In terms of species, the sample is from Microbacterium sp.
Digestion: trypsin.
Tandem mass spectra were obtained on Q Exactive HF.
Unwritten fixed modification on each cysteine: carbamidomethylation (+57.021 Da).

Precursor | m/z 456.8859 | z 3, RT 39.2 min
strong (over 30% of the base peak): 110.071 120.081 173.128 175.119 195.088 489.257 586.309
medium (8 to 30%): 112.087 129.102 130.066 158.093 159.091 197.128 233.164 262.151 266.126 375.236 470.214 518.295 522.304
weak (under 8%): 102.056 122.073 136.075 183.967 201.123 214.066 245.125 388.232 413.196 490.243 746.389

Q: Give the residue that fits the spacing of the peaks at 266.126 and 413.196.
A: Difference 147.070, in line with phenylalanine (F) (residue mass 147.068).

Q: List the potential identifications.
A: GHAFGPDTPWQR
How sure: 0.99

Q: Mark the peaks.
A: 110.071 (imm. H); 120.081 (imm. F); 586.309 (y4); 175.119 (y1); 195.088 (b2); 489.257 (y3); 266.126 (b3); 470.214 (b5); 112.087 (imm. R-NH3); 159.091 (imm. W); 158.093 (y1-NH3); 413.196 (b4)

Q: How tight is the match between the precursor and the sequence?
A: We calculate m/z 456.8863, so the error is -0.9 ppm.